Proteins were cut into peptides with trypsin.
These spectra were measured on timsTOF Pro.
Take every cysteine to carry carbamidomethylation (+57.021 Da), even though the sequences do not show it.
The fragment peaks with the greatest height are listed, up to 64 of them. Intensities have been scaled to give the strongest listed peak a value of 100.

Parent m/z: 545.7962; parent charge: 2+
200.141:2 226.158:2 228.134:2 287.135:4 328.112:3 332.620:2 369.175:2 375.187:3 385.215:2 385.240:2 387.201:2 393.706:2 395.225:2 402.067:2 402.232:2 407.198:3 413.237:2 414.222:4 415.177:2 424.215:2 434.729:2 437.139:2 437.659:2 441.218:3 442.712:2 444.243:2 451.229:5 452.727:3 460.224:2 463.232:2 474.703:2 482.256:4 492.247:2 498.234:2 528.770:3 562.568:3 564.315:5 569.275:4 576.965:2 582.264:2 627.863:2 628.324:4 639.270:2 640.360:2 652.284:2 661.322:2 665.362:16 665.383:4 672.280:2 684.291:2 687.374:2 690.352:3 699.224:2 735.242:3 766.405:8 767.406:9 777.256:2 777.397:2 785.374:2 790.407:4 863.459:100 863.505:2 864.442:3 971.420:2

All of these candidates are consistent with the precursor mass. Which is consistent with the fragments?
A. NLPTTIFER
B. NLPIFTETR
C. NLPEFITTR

Pick A, NLPTTIFER.

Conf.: confident
Fragment ions: 200.141 a2 | 228.134 b2 | 287.135 y2-NH3 | 413.237 LPTT internal | 451.229 y3 | 564.315 y4 | 640.360 b6 | 665.362 y5 | 766.405 y6 | 863.459 y7